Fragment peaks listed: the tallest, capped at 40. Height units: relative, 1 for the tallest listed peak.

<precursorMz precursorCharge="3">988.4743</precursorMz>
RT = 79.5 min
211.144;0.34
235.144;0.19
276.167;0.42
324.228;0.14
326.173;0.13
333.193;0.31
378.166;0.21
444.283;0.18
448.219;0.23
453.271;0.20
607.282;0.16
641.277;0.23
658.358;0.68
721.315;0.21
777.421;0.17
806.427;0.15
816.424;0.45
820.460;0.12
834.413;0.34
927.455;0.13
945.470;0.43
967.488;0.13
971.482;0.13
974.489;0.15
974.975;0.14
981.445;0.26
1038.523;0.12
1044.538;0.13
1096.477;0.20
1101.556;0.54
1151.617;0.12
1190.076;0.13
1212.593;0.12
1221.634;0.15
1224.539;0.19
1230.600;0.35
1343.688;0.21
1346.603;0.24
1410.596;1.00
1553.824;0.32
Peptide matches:
* RYDTANIM[Oxidation]DQGEPLLEGVEGTPIDWK (prob. 0.99)
Monoisotopic mass: 2962.4019 Da
Precursor mass error: -0.3 ppm
Explained intensity: 75%
Taxon: Ectocarpus siliculosus
Measured neutral mass: 2962.401 Da
Annotated peaks:
- 211.14: internal PL
- 324.23: internal PLL
- 326.17: internal PID
- 333.19: y2
- 448.22: y3
- 453.27: internal EPLL
- 607.28: b5
- 641.28: b11++
- 658.36: y5
- 777.42: y14++
- 816.42: y7
- 834.41: b7
- 927.46: y8-H2O
- 945.47: y8
- 981.45: b8
- 1044.54: y9
- 1096.48: b9
- 1101.56: y10
- 1212.59: y11-H2O
- 1224.54: b10
- 1230.60: y11
- 1343.69: y12
- 1346.60: b12-CH4SO
- 1410.60: b12
- 1553.82: y14

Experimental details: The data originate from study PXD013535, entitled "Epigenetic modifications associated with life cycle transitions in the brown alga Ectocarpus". The sample analysed here came from Ectocarpus siliculosus. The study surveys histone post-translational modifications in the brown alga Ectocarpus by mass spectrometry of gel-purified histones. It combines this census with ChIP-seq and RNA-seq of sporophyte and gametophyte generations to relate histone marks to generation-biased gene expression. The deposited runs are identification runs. The sample: strain: Ec32; material: histones from isolated nuclei; extract: acid-extracted histones, SDS-PAGE gel band, protease digest. Protease: trypsin. Fragment spectra were generated by HCD and measured on Q Exactive HF-X.